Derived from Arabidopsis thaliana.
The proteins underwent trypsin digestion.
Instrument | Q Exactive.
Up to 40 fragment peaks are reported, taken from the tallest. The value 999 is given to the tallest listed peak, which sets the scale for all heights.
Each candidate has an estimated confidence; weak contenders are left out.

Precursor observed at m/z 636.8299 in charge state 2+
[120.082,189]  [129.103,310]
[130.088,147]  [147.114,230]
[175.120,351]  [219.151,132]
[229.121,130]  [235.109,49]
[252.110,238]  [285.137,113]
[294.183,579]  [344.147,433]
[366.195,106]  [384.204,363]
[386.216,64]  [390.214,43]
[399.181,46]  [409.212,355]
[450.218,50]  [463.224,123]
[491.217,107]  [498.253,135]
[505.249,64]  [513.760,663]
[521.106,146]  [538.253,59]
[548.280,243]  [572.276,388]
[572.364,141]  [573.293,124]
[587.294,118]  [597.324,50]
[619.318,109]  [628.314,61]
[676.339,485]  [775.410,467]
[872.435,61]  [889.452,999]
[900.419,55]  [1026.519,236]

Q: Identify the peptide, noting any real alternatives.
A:
1) VFHNVQSASQR, 99%

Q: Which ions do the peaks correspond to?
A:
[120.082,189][immonium F]  [129.103,310][unknown]
[130.088,147][unknown]  [147.114,230][unknown]
[175.120,351][y1]  [219.151,132][a2]
[229.121,130][unknown]  [235.109,49][unknown]
[252.110,238][HN internal]  [285.137,113][FH internal]
[294.183,579][unknown]  [344.147,433][unknown]
[366.195,106][b3-18]  [384.204,363][b3]
[386.216,64][unknown]  [390.214,43][y3]
[399.181,46][FHN internal]  [409.212,355][unknown]
[450.218,50][unknown]  [463.224,123][unknown]
[491.217,107][unknown]  [498.253,135][b4]
[505.249,64][y9-17(2+)]  [513.760,663][y9(2+)]
[521.106,146][unknown]  [538.253,59][unknown]
[548.280,243][y5]  [572.276,388][unknown]
[572.364,141][unknown]  [573.293,124][unknown]
[587.294,118][y10(2+)]  [597.324,50][b5]
[619.318,109][unknown]  [628.314,61][p-17(2+)]
[676.339,485][y6]  [775.410,467][y7]
[872.435,61][y8-17]  [889.452,999][y8]
[900.419,55][unknown]  [1026.519,236][y9]